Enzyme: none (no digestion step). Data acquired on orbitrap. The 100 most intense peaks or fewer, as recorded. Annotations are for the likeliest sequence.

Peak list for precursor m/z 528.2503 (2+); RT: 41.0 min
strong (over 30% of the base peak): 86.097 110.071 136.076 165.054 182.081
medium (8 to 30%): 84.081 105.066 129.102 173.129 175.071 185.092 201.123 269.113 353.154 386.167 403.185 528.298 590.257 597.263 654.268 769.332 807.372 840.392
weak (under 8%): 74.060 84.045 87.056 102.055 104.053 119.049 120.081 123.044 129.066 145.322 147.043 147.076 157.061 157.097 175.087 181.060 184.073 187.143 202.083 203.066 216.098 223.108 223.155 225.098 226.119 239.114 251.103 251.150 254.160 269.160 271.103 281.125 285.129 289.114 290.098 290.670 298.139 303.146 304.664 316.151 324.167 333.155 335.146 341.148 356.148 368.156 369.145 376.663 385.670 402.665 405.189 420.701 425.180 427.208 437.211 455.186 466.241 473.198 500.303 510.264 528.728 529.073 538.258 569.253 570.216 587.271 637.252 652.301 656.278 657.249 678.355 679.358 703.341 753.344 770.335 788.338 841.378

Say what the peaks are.
imm T 74.060; imm Q-NH3 84.045; imm L/I 86.097; imm H 110.071; imm F 120.081; b2 216.098; y2 303.146; b3-H2O 335.146; b3 353.154; y7 2+ 420.701; internal ADTH 425.180; internal HIAD 437.211; b4 466.241; y5 590.257; b6 652.301; y6 703.341; b7 753.344; y7 840.392

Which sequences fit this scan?
#1 SQHIADTHF (99%)

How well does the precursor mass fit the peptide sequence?
m/z (calc) = 528.2489; error = +2.7 ppm.

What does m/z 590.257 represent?
The signal at m/z 590.257 corresponds to y5, namely the last 5 residues (ADTHF), charge 1+.

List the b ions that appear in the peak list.
b2, b3, b4, b6 and b7.